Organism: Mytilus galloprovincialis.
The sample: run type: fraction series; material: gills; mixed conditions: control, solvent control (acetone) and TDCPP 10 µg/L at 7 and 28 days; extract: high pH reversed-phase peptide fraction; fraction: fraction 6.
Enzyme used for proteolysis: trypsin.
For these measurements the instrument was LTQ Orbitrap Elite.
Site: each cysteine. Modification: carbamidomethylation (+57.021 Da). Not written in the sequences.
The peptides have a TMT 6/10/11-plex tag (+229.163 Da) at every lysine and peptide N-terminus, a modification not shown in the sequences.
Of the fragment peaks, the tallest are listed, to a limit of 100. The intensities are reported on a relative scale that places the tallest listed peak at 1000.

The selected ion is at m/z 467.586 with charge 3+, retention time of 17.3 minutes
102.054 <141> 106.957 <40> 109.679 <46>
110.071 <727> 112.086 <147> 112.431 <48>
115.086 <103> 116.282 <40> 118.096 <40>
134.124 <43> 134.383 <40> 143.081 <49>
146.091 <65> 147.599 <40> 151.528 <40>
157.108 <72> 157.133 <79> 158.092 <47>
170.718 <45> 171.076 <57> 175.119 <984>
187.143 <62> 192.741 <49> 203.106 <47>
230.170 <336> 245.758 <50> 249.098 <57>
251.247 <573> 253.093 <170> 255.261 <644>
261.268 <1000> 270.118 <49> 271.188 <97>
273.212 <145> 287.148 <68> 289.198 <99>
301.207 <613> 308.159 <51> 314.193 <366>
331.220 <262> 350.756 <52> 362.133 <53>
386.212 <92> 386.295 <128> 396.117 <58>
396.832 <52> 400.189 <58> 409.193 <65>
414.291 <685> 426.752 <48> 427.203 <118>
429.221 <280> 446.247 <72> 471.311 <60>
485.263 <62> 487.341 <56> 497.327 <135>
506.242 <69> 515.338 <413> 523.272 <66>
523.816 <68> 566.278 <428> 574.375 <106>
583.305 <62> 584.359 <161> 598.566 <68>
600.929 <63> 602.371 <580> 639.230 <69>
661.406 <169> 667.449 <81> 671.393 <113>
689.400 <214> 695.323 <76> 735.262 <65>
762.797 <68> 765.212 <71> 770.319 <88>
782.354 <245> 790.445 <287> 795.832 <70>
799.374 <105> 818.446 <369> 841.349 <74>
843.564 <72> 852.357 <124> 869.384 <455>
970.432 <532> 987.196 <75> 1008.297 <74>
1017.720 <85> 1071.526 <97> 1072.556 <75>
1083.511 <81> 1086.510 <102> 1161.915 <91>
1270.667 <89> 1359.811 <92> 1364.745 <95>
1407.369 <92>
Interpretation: ALTSSEHDRR
Estimated probability: 99%
Modifications: only the fixed ones
Chemical formula: C54[13C]4H98N19[15N]O20
Matched intensity: 61%
Source protein: Rootletin (MGAL_10B000947, A0A8B6DRF6)
Protein's organism: Mytilus galloprovincialis
Stretches of unproven order: none
What each peak is: imm E (102.054) | imm H (110.071) | imm R-17 (112.086) | y1-18 (157.108) | y1-17 (158.092) | y1 (175.119) | tag ion (230.170) | int HD (253.093) | a1 (273.212) | b1 (301.207) | y2-17 (314.193) | y2 (331.220) | a2 (386.295) | int HDR (409.193) | b2 (414.291) | y3-17 (429.221) | y3 (446.247) | a3 (487.341) | b3-18 (497.327) | b3 (515.338) | y4-17 (566.278) | a4 (574.375) | y4 (583.305) | b4-18 (584.359) | b4 (602.371) | a5 (661.406) | b5-18 (671.393) | b5 (689.400) | y5-17 (695.323) | y6-17 (782.354) | a6 (790.445) | y6 (799.374) | b6 (818.446) | y7-17 (869.384) | y8-17 (970.432) | y9-17 (1083.511)